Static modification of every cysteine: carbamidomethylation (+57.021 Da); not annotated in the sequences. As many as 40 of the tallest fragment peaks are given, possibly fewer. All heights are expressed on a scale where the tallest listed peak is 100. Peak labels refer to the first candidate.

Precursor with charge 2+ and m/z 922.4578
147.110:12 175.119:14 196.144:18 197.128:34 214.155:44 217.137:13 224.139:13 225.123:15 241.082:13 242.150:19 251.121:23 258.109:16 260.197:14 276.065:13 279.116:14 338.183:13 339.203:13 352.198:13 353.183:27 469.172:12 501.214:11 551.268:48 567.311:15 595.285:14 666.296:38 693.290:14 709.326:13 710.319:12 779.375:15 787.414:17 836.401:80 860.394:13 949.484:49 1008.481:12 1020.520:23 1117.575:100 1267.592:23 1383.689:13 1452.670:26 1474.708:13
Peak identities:
- y2, 260.197
- y4, 551.268
- y5, 666.296
- y6, 779.375
- y7, 836.401
- y8, 949.484
- y9, 1020.520
- y10, 1117.575
- y13, 1474.708
- b2, 242.150
- b2-18, 224.139
- b2-17, 225.123
- b3-18, 352.198
- b3-17, 353.183
- b5-18, 595.285
- b6-18, 709.326
- a2, 214.155
- internal-QE, 258.109
- internal-DC, 276.065
- internal-PALG, 339.203
- internal-PALGID, 567.311
ID: QIQENNPALGIDCMLK - 99%
Molecular formula: C77H130N22O26S2 | Error: +2.3 ppm | Share of listed intensity explained: 66% | Precursor neutral mass: 1842.901 Da

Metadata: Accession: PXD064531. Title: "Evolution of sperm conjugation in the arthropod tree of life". Sample details: organism: Cuerna striata; material: spermatostyles (pooled from several males); extract: SDS-PAGE gel slice, in-gel tryptic digest; fraction: gel slice 3. The digestion used trypsin. Instrument: Orbitrap Fusion Lumos.